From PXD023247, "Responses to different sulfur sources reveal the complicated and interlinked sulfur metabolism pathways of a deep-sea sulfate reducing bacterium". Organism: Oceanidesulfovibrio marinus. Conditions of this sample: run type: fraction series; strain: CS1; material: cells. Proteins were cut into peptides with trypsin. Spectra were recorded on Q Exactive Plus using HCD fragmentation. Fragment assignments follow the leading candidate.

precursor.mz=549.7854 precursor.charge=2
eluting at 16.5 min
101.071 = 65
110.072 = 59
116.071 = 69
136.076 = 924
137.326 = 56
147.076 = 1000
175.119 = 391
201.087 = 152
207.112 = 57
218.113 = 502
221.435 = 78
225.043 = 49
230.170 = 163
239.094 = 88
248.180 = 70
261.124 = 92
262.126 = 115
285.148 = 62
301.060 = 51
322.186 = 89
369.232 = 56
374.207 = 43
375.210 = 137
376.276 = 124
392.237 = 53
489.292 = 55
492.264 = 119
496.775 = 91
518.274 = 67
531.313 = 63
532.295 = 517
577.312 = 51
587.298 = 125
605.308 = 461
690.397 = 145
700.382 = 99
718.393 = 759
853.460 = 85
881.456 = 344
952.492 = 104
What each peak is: y1 147.076, y2 218.113, b3 518.274, b4 605.308, b5 718.393, b6 881.456, b7 952.492, y2-NH3 201.087, b4-H2O 587.298, b5-H2O 700.382, a4 577.312, a5 690.397, a6 853.460, Q immonium 101.071, Y immonium 136.076, tag ion 230.170
Top candidate: [TMT6plex]-SNSSIYAQ [0.98]
Modified residues: a TMT 6/10/11-plex tag on the N-terminus
Mass error: +0.6 ppm
Matched intensity: 66%
From protein: Large ribosomal subunit protein uL18 (rplR, A0A6P1ZEI4)
Location: 34-41
Species: Oceanidesulfovibrio marinus
Measured neutral mass: 1097.556 Da
Peptide ends: one end was not made by the enzyme
Residues the ladder does not order: S1-S3